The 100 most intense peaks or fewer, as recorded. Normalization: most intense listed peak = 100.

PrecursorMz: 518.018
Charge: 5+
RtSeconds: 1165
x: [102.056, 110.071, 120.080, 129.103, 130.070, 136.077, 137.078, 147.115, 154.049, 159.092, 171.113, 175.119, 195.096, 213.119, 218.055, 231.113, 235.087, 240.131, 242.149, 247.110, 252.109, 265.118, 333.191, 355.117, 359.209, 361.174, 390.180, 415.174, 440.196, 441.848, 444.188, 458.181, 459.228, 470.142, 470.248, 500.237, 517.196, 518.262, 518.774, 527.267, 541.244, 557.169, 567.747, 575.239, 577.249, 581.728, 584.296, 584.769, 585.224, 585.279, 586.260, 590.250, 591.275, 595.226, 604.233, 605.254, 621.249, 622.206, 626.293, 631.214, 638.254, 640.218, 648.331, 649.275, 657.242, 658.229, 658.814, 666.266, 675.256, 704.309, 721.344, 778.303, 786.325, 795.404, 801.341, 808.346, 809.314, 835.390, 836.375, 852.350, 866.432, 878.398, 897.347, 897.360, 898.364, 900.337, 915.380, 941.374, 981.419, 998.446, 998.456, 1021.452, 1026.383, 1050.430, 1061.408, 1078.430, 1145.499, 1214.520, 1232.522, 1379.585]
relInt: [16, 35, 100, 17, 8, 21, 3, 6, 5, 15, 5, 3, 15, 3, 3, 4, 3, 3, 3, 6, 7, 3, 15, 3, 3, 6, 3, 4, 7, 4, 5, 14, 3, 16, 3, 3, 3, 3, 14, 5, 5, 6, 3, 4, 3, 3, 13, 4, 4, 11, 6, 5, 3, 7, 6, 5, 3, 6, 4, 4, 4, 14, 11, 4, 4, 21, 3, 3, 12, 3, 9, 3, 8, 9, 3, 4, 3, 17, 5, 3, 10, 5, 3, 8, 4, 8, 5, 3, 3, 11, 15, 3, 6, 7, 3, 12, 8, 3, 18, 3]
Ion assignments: y1+ +K at 147.115; y2+ +W at 333.191; y3+ +H at 470.248; y4+ +G at 527.267; y5+ +G at 584.296; y6+ +H at 721.344; y6++ at 361.174; y7+ +N at 835.390; y8+ +Y at 998.456; y9+ +M[Oxidation] at 1145.499; y10+ +S at 1232.522; y11+ +F at 1379.585; b3+ +HGC[Carbamidomethyl] at 355.117; b4+ +D at 470.142; b5+ +S at 557.169; b6+ +T at 658.229; b7+ +K at 786.325; b8+ +E at 915.380; b8++ at 458.181; b9+ +Y at 1078.430; b10++ +E at 604.233; y1-H2O+ at 129.103; y8-NH3+ at 981.419; y10-H2O+ at 1214.520; y17-NH3++ at 1050.430; b6-H2O+ at 640.218; b8-H2O+ at 897.347; b9-NH3+ at 1061.408; b10-H2O++ at 595.226; int(NH) at 252.109; int(YNH) at 415.174; imm(E) at 102.056; imm(H) at 110.071; imm(F) at 120.080; imm(Y) at 136.077; imm(W) at 159.092; imm(Y) isotope at 137.078
Best match: HGC[Carbamidomethyl]DSTKEYEFSM[Oxidation]YNHGGHWK (confident)
PTMs: carbamidomethylation on C3 and oxidation on M13 | Calculated mass: 2585.0488 Da | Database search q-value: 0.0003 | Protein match: Protein PHLOEM PROTEIN 2-LIKE A1-like (E5676_scaffold1317G00730, A0A5D3BZV6) | Location: 132-152

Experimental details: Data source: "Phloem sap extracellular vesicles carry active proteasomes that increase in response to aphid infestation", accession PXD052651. The material is from Cucumis melo var. momordica. Conditions of this sample: material: phloem sap extracellular vesicles. The proteins had been digested by trypsin. The peptides were measured on TripleTOF 5600.